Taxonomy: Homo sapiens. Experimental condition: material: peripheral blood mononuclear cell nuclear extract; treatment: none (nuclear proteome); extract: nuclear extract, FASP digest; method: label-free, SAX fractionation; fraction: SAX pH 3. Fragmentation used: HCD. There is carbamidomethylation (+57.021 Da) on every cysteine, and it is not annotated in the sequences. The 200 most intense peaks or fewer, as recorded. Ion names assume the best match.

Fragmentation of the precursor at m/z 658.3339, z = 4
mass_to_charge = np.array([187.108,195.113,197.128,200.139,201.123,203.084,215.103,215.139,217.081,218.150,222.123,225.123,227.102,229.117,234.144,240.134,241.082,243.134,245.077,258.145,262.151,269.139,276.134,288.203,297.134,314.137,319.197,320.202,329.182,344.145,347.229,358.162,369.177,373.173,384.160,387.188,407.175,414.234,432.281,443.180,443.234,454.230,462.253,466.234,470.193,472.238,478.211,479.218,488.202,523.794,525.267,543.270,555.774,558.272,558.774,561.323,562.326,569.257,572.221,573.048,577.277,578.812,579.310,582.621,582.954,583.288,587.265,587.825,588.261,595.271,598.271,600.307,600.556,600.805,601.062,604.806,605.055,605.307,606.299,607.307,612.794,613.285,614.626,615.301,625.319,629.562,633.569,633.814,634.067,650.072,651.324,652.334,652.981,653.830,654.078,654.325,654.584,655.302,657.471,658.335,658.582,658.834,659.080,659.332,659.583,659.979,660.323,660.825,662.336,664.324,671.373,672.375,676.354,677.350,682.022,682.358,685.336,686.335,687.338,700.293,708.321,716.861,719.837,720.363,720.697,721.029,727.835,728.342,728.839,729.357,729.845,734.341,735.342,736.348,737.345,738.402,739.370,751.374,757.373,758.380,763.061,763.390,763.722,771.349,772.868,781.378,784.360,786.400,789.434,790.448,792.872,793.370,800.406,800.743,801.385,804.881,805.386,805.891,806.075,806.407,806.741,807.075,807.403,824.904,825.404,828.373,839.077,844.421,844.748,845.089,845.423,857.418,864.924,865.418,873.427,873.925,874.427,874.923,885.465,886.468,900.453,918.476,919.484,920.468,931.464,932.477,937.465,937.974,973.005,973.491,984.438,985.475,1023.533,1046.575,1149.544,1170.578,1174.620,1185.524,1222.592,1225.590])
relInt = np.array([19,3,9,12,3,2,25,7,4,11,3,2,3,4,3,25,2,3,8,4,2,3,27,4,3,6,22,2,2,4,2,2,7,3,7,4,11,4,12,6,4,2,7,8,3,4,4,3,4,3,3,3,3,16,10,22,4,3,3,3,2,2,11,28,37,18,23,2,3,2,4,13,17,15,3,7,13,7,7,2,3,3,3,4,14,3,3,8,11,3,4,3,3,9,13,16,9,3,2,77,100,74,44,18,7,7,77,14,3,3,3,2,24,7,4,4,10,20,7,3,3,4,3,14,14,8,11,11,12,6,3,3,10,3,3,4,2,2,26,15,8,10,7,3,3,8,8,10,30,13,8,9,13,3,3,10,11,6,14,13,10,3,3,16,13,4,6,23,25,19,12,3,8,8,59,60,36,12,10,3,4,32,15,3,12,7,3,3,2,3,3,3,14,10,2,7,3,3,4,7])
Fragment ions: 218.150 [y2 +AK]; 319.197 [y3 +T]; 432.281 [y4 +I]; 561.323 [y5 +E]; 676.354 [y6 +D]; 789.434 [y7 +L]; 918.476 [y8 +E]; 1046.575 [y9 +K]; 523.794 [y9²⁺]; 1174.620 [y10 +Q]; 587.825 [y10²⁺]; 716.861 [y12²⁺ +EE]; 781.378 [y13²⁺ +E]; 824.904 [y14²⁺ +S]; 873.427 [y15²⁺ +P]; 582.621 [y15³⁺]; 937.465 [y16²⁺ +K]; 625.319 [y16³⁺]; 682.022 [y18³⁺ +VA]; 720.363 [y19³⁺ +D]; 763.061 [y20³⁺ +K]; 806.075 [y21³⁺ +E]; 604.806 [y21⁴⁺]; 844.421 [y22³⁺ +D]; 633.569 [y22⁴⁺]; 215.103 [b2 +VD]; 344.145 [b3 +E]; 472.238 [b4 +K]; 587.265 [b5 +D]; 686.335 [b6 +V]; 757.373 [b7 +A]; 885.465 [b8 +K]; 443.234 [b8²⁺]; 664.324 [b12²⁺]; 728.839 [b13²⁺ +E]; 792.872 [b14²⁺ +Q]; 614.626 [b16³⁺ +KE]; 200.139 [y2-H2O]; 201.123 [y2-NH3]; 578.812 [y10-H2O²⁺]; 579.310 [y10-NH3²⁺]; 772.868 [y13-NH3²⁺]; 454.230 [b4-H2O]; 569.257 [b5-H2O]; 739.370 [b7-H2O]; 719.837 [b13-H2O²⁺]; 784.360 [b14-NH3²⁺]; 187.108 [a2]; 653.830 [precursor-H2O⁴⁺]; 654.078 [precursor-NH3⁴⁺]; 658.335 [precursor⁴⁺]; 197.128 [internal-IT-H2O]; 215.139 [internal-IT]; 217.081 [internal-SE]; 225.123 [internal-EL-H2O]; 229.117 [internal-LD]; 240.134 [internal-EK-H2O]; 243.134 [internal-EL]; 245.077 [internal-DE]; 258.145 [internal-EK]; 314.137 [internal-PSE]; 358.162 [internal-ELD]; 373.173 [internal-DEK]; 414.234 [internal-KDVA]; 443.180 [internal-PSEE]; 488.202 [internal-DEKD]; 572.221 [internal-PSEEE]; 320.202 [y3 isotope]; 562.326 [y5 isotope]; 582.954 [y15³⁺ isotope]; 583.288 [y15³⁺ 2nd isotope]; 605.055 [y21⁴⁺ isotope]; 605.307 [y21⁴⁺ 2nd isotope]; 654.325 [precursor-NH3⁴⁺ isotope]; 658.582 [precursor⁴⁺ isotope]; 658.834 [precursor⁴⁺ 2nd isotope]; 659.080 [precursor⁴⁺ 3rd isotope]; 682.358 [y18³⁺ isotope]; 687.338 [b6 isotope]; 720.697 [y19³⁺ isotope]; 721.029 [y19³⁺ 2nd isotope]; 758.380 [b7 isotope]; 763.390 [y20³⁺ isotope]; 763.722 [y20³⁺ 2nd isotope]; 793.370 [b14²⁺ isotope]; 806.407 [y21³⁺ isotope]; 806.741 [y21³⁺ 2nd isotope]; 807.075 [y21³⁺ 3rd isotope]; 825.404 [y14²⁺ isotope]; 844.748 [y22³⁺ isotope]; 845.089 [y22³⁺ 2nd isotope]; 845.423 [y22³⁺ 3rd isotope]; 873.925 [y15²⁺ isotope]; 874.427 [y15²⁺ 2nd isotope]; 874.923 [y15²⁺ 3rd isotope]; 886.468 [b8 isotope]; 919.484 [y8 isotope]; 937.974 [y16²⁺ isotope]
Possible identities:
1. VDEKDVAKPSEEEQKELDEITAK (firm, 99%)
Calculated monoisotopic mass: 2629.2970 Da
Mass error: +3.6 ppm
Protein match: Pre-mRNA-processing factor 17 (CDC40, O60508)
Location: 200-222
Order not fixed by the main ion series: A22-K23